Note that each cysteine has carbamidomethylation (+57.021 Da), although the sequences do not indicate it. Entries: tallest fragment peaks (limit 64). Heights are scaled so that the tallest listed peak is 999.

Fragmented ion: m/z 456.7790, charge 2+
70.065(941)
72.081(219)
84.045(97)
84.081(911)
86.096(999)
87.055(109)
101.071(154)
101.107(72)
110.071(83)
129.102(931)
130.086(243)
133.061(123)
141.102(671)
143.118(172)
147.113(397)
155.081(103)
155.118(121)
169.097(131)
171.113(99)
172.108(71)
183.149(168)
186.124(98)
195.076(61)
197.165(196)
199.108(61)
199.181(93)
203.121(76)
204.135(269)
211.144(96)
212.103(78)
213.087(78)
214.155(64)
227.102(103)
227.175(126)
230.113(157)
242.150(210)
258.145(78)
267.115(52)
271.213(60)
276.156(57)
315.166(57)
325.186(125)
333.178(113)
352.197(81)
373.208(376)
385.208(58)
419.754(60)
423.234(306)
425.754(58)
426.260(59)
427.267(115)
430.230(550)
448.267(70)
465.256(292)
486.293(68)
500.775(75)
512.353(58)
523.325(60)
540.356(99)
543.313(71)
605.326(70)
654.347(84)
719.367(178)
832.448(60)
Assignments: no ion series assigned
Assignment: unidentified
Neutral mass: 911.543 Da

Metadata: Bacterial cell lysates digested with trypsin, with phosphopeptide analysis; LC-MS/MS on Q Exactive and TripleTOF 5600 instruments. Recorded for this sample: organism: Helicobacter pylori. The proteins had been digested by trypsin.